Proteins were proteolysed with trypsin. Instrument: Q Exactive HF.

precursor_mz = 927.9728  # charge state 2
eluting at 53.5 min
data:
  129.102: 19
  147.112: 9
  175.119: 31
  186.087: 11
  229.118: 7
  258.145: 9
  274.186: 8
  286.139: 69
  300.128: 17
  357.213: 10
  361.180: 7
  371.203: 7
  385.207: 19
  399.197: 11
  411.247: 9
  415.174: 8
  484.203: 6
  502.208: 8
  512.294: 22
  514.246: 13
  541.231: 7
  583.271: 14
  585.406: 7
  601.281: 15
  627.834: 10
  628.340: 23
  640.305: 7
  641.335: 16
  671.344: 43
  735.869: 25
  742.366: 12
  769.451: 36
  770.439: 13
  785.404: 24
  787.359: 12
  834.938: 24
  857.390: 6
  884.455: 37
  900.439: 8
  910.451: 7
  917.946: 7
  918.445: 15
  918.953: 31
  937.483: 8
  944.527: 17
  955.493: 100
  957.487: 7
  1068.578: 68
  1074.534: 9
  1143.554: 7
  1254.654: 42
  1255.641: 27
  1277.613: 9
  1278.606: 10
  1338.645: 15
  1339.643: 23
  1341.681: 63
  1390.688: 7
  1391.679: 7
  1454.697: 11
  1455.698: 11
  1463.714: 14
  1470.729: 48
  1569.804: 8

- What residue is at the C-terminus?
  Arginine, written R.

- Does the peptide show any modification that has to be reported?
  None.

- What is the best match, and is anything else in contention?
  ADVVESWIADKETHVR [0.99]

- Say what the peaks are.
  - 175.119: y1
- 229.118: internal VE
- 258.145: a3
- 274.186: y2
- 286.139: b3
- 357.213: a4
- 385.207: b4
- 411.247: y3
- 512.294: y4
- 514.246: b5
- 583.271: b6-H2O
- 601.281: b6
- 627.834: y10²⁺
- 641.335: y5
- 671.344: y11²⁺
- 735.869: y12²⁺
- 785.404: y13²⁺
- 787.359: b7
- 834.938: y14²⁺
- 884.455: y7
- 900.439: b8
- 937.483: y8-H2O
- 955.493: y8
- 1068.578: y9
- 1254.654: y10
- 1341.681: y11
- 1470.729: y12
- 1569.804: y13

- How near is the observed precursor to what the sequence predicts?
  A theoretical m/z of 927.9709 puts the error at +2.1 ppm.

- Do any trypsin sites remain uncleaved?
  The count is 1, after K11.

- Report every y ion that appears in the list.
  y1, y2, y3, y4, y5, y7, y8, y9, y10, y11, y12, y13 and y14.

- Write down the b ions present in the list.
  b3, b4, b5, b6, b7 and b8.